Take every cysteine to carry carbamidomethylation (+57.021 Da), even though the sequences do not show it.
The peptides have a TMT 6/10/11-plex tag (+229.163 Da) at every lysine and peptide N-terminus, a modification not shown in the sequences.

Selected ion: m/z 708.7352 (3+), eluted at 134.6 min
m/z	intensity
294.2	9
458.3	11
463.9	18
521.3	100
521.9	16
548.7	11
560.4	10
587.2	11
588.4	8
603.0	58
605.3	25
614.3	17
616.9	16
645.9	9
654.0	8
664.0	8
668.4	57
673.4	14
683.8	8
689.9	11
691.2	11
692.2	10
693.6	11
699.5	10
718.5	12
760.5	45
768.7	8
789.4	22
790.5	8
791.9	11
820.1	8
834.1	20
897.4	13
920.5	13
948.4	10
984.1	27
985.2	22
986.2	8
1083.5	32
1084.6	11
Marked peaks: y4 = 458.3, y5 = 605.3, y6 = 718.5, y7 = 789.4, y8 = 920.5, y9 = 1083.5, b1²⁺ = 294.2, b4²⁺ = 463.9, b5²⁺ = 521.3, b6²⁺ = 603.0, b7²⁺ = 668.4, b9²⁺ = 760.5, b10²⁺ = 834.1, y7+i = 790.5, y9+i = 1084.6
Proposed sequence: KPLEDYMALFPSVR, probability 0.99
Mods: only the fixed ones; Formula: C93[13C]8H160N20[15N]2O25S; Share of listed intensity explained: 60%; Source protein: Polypeptide N-acetylgalactosaminyltransferase 10 (GALNT10, Q86SR1); Protein positions: 194-207; Species: Homo sapiens; Precursor neutral mass: 2123.184 Da

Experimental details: Organism(s): Homo sapiens. Proteins were digested with trypsin. The fragmentation method was CID, and the measurements were made on Orbitrap Fusion Lumos. MS2 resolution: low (0.5 m/z tolerance).